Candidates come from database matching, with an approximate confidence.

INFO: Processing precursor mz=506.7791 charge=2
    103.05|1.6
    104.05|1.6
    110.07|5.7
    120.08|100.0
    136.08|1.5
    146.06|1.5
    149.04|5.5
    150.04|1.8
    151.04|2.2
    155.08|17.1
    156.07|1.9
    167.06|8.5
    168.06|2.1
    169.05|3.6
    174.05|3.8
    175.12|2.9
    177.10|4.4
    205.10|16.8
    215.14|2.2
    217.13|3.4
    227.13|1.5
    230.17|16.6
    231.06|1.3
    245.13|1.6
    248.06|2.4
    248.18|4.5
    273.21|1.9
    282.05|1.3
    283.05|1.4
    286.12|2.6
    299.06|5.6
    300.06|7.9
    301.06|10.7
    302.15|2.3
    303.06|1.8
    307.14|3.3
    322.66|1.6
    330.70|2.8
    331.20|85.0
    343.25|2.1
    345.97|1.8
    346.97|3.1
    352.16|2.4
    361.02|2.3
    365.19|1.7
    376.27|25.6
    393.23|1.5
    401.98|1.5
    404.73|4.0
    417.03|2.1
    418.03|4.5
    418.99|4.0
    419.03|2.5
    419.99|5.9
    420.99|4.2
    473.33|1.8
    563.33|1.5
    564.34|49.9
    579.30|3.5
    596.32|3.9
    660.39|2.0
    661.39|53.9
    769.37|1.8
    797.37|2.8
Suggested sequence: FGFPGMK(tmt) (prob. 75%); else another sequence or form (prob. 25%)
Neutral mass: 1011.544 Da
Peak annotations: 120.08 imm F | 331.20 y4²⁺ | 661.39 y4 | 564.34 y3 | 376.27 y1 | 155.08 int. PG | 205.10 b2 | 230.17 cleaved tag | 177.10 a2 | 404.73 y5²⁺ | 217.13 int. FP-CO | 286.12 int. PGM | 352.16 b3 | 302.15 int. GFP | 245.13 int. FP | 104.05 imm M

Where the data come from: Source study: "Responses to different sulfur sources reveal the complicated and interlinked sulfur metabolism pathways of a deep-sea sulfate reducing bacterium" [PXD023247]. Derived from Oceanidesulfovibrio marinus. Experimental condition: run type: fraction series; strain: CS1; material: cells. Digestion enzyme: trypsin. Peptides were fragmented with HCD and the spectra were recorded on Q Exactive Plus.